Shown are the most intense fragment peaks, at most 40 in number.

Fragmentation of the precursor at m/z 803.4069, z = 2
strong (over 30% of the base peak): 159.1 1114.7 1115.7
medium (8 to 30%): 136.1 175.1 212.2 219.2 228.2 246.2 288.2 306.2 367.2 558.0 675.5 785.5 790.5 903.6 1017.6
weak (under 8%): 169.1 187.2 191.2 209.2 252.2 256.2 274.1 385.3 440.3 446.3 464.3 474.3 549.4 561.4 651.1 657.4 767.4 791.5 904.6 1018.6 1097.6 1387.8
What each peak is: 175.1 is y1 | 675.5 is y6 | 790.5 is y7 | 903.6 is y8 | 1017.6 is y9 | 1114.7 is y10 | 558.0 is y10^2 | 651.1 is y11^2 | 1387.8 is y12 | 219.2 is b2 | 306.2 is b3 | 657.4 is y6-18 | 1097.6 is y10-17 | 191.2 is a2 | 464.3 is a4 | 288.2 is b3-18 or y2 | 159.1 is immonium W | 791.5 is y7+i | 904.6 is y8+i | 1018.6 is y9+i | 1115.7 is y10+i
Best match: FASWPNLDNSSVLR - very strong
Modified residues: none
Formula: C72H108N20O22
Mass error: +2.8 ppm
Cleavages seen: 8 of 13
Source protein: Uncharacterized protein (Tb08.5H5.720, Q57UI2)
Measured neutral mass: 1604.799 Da

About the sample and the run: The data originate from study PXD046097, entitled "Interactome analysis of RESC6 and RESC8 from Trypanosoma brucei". The sample derives from Trypanosoma brucei. Conditions of this sample: strain: procyclic form 29-13; material: mitochondrial extract; extract: streptavidin pulldown of biotinylated proteins; genotype: RESC6-TurboID, RESC14 RNAi. Peptides were produced with trypsin as the protease. Acquisition: HCD on Orbitrap Fusion Lumos. MS2 resolution: low (0.5 m/z tolerance).